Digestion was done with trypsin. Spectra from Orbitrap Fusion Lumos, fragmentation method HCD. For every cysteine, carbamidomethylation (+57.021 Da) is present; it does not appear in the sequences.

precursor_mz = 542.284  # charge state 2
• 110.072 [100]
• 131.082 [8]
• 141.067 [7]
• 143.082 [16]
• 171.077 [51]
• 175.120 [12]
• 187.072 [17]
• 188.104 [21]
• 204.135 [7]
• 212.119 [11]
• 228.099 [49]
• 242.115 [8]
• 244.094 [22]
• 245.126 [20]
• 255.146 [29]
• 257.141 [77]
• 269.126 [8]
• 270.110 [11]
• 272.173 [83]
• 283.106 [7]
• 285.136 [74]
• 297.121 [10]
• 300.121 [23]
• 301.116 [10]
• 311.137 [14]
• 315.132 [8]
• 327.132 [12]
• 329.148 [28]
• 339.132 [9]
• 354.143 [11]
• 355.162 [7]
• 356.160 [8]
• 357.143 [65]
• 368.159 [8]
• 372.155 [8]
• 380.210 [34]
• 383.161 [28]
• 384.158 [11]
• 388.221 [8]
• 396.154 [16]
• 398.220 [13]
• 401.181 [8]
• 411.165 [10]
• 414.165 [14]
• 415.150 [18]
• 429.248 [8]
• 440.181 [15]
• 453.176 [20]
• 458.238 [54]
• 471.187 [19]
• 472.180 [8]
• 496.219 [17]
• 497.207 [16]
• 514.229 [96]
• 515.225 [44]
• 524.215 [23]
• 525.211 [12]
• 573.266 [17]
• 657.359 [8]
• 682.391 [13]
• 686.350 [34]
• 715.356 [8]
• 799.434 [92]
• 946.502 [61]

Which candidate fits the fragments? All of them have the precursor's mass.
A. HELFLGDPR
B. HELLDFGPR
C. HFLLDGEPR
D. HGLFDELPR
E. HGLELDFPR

(C)
How many b and y ions does each candidate match? 3 for A, 3 for B, 9 for C, 3 for D and 3 for E.

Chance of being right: 0.99
Peak identities:
- 110.072: H immonium
- 799.434: y7
- 272.173: y2
- 257.141: a2
- 285.136: b2
- 946.502: y8
- 458.238: y4
- 686.350: y6
- 380.210: b3-H2O
- 255.146: y2-NH3
- 573.266: y5
- 187.072: int GE
- 398.220: b3
- 175.120: y1